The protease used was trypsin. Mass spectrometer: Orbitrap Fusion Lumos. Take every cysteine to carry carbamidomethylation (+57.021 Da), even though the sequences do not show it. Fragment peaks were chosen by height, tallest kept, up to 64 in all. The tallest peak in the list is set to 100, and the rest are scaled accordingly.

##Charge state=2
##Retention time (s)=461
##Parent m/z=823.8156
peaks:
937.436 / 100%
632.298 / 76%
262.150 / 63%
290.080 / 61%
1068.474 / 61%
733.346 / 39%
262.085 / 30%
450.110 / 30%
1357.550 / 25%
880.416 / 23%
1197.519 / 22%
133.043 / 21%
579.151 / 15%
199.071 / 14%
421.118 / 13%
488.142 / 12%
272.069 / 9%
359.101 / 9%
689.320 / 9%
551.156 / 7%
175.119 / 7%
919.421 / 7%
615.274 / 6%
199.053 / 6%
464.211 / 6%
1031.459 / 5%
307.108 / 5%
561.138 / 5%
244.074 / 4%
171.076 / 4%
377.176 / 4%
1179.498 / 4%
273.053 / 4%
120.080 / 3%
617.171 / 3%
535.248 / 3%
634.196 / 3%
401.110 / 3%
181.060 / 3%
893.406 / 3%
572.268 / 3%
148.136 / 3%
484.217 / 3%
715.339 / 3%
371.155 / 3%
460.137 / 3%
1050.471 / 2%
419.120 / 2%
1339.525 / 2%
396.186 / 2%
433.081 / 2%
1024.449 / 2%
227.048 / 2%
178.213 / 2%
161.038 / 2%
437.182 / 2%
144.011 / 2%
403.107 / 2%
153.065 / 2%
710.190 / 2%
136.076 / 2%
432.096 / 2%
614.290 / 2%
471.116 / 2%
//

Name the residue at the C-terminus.
Arginine (R)

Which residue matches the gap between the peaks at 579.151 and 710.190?
gap=131.039; residue=methionine (M); residue mass=131.040

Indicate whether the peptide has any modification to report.
No, there is none to report.

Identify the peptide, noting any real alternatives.
#1 CECEMGFTPASDSR 0.99

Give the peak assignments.
Imm-F at 120.080 | a1 at 133.043 | y1 at 175.119 | a2 at 262.085 | y2 at 262.150 | b2-H2O at 272.069 | b2 at 290.080 | internal PASD at 371.155 | y3 at 377.176 | internal ECE-H2O at 401.110 | internal CEM-H2O at 403.107 | internal ECE at 419.120 | internal CEM at 421.118 | b3-H2O at 432.096 | internal MGFT at 437.182 | b3 at 450.110 | y4 at 464.211 | y5 at 535.248 | a4 at 551.156 | b4-H2O at 561.138 | b4 at 579.151 | y6-H2O at 614.290 | y6-NH3 at 615.274 | y6 at 632.298 | b5 at 710.190 | y7-H2O at 715.339 | y7 at 733.346 | y8 at 880.416 | y9-H2O at 919.421 | y9 at 937.436 | y10-H2O at 1050.471 | y10 at 1068.474 | y11-H2O at 1179.498 | y11 at 1197.519 | y12 at 1357.550

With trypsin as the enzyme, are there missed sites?
The peptide contains none.

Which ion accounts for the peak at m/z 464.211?
The signal at m/z 464.211 is annotated y4: the last 4 residues (SDSR), charge 1+.